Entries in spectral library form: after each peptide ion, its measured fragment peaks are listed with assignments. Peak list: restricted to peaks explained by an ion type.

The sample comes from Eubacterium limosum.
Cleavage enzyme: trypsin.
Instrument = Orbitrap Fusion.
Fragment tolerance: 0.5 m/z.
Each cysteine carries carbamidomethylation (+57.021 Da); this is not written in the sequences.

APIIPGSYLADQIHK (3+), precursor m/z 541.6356
799.39[2] <b8>
776.57[4] <y14^2>
738.81[3] <b14^2>
728.09[50] <y13^2>
711.38[3] <y6>
671.53[38] <y12^2>
614.98[100] <y11^2>
518.18[77] <y14^3>
396.22[2] <b4 iso1>
395.28[10] <b4>
282.14[5] <b3>
169.05[2] <b2>
Estimated probability: 0.99